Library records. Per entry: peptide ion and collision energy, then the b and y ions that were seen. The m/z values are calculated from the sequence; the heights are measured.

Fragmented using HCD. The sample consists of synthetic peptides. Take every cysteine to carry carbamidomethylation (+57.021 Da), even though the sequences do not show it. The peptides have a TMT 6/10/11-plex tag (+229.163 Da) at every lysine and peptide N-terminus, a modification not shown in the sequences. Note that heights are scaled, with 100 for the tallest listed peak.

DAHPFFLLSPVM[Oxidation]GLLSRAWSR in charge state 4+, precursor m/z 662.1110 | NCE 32
- 175.119 | 7 y1+
- 262.151 | 1 y2+
- 277.150 | 18 b3++
- 325.677 | 15 b4++
- 338.188 | 1 y5++
- 345.197 | 9 b1+
- 399.211 | 51 b5++
- 416.234 | 23 b2+
- 463.587 | 4 y12+++
- 472.745 | 63 b6++
- 519.267 | 2 y4+
- 523.299 | 3 y9++
- 529.287 | 28 b7++
- 530.292 | 4 y14+++
- 553.293 | 100 b3+
- 585.829 | 5 b8++
- 596.816 | 2 y10++
- 629.345 | 4 b9++
- 646.351 | 11 y11++
- 694.877 | 23 y12++
- 698.384 | 4 y18+++
- 738.393 | 33 y13++
- 794.935 | 34 y14++
- 795.431 | 30 b19+++
- 797.414 | 3 b5+
- 851.477 | 23 y15++
- 925.011 | 32 y16++
- 944.483 | 3 b6+
- 998.545 | 8 y17++
- 1047.072 | 3 y18++
- 1057.567 | 2 b7+
- 1170.651 | 1 b8+

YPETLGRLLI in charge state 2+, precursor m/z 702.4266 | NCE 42
- 132.102 | 3 y1+
- 245.186 | 10 y2+
- 393.234 | 100 b1+
- 490.286 | 3 b2+
- 506.314 | 2 y9++
- 514.371 | 5 y4+
- 523.795 | 25 b7++
- 571.393 | 11 y5+
- 580.337 | 4 b8++
- 619.329 | 27 b3+
- 636.879 | 3 b9++
- 684.477 | 6 y6+
- 720.377 | 32 b4+
- 785.524 | 20 y7+
- 833.461 | 9 b5+
- 890.482 | 10 b6+
- 914.567 | 6 y8+
- 1011.620 | 54 y9+

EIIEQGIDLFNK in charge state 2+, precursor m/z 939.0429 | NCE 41
- 359.213 | 100 b1+
- 376.276 | 22 y1+
- 472.297 | 68 b2+
- 490.319 | 21 y2+
- 585.381 | 33 b3+
- 637.387 | 17 y3+
- 714.424 | 29 b4+
- 750.471 | 20 y4+
- 842.482 | 13 b5+
- 865.498 | 10 y5+
- 899.504 | 16 b6+
- 978.582 | 2 y6+
- 1012.588 | 4 b7+
- 1035.604 | 7 y7+
- 1127.615 | 18 b8+
- 1163.662 | 2 y8+
- 1240.699 | 3 b9+
- 1292.705 | 3 y9+
- 1387.767 | 1 b10+
- 1405.789 | 1 y10+

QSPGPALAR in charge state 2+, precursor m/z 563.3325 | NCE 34
- 175.119 | 100 y1+
- 246.156 | 7 y2+
- 358.229 | 90 b1+
- 359.240 | 11 y3+
- 384.722 | 14 y8++
- 445.261 | 67 b2+
- 527.330 | 6 y5+
- 584.352 | 6 y6+
- 599.335 | 30 b4+
- 681.404 | 53 y7+
- 767.425 | 36 b6+
- 768.436 | 61 y8+
- 880.509 | 24 b7+
- 951.546 | 23 b8+

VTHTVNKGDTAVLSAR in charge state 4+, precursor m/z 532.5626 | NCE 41
- 175.119 | 45 y1+
- 246.156 | 7 y2+
- 284.176 | 72 b3++
- 329.239 | 42 b1+
- 333.188 | 31 y3+
- 334.700 | 55 b4++
- 384.234 | 4 b5++
- 413.592 | 5 b7+++
- 430.286 | 100 b2+
- 432.599 | 4 b8+++
- 441.256 | 6 b6++
- 446.272 | 53 y4+
- 470.942 | 13 b9+++
- 504.624 | 4 b10+++
- 528.303 | 10 b11+++
- 545.341 | 35 y5+
- 567.345 | 38 b3+
- 616.378 | 25 y6+
- 623.869 | 18 y10++
- 648.395 | 1 b8++
- 651.711 | 1 b15+++
- 668.393 | 8 b4+
- 680.891 | 63 y11++
- 705.909 | 8 b9++
- 717.425 | 47 y7+
- 730.425 | 30 y12++
- 756.433 | 4 b10++
- 767.461 | 1 b5+
- 780.949 | 15 y13++
- 791.951 | 4 b11++
- 832.452 | 8 y8+
- 881.504 | 2 b6+
- 889.474 | 21 y9+